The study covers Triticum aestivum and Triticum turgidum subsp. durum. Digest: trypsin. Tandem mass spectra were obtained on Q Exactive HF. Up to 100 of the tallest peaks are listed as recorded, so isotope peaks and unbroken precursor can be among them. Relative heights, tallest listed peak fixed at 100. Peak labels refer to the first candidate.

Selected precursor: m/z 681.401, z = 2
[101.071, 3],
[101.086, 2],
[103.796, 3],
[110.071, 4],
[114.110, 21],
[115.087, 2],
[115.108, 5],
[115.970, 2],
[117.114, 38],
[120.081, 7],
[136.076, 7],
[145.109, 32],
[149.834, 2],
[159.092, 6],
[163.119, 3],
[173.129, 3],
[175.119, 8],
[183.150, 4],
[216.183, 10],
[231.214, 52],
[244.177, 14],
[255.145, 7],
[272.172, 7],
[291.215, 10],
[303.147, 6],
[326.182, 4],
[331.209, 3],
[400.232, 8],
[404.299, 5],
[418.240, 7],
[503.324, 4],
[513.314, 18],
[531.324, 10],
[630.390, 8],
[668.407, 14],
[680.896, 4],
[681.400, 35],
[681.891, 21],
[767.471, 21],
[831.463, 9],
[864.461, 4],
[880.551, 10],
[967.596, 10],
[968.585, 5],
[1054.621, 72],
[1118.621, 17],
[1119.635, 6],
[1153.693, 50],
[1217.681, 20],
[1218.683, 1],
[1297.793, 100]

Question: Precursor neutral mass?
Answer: 1360.787 Da = 2 × (m/z − 1.00728).

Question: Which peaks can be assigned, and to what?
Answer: tag reporter 114.110, tag reporter 115.108, tag reporter 117.114, whole tag 145.109, y1 175.119, a1 216.183, b1 244.177, y2-NH3 255.145, y2 272.172, b2 331.209, b3-H2O 400.232, b3 418.240, b4-H2O 513.314, b4 531.324, b5 630.390, y6-CH4SO 668.407, prec 2+ 681.400, y7-CH4SO 767.471, y7 831.463, b7 864.461, y9-CH4SO 967.596, y10-CH4SO 1054.621, y10 1118.621

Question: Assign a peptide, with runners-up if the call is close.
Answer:
1. (itraq4)-VSSLVSM(ox)ILPR | almost certain, 99%

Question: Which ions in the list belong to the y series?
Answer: y1, y2, y7 and y10.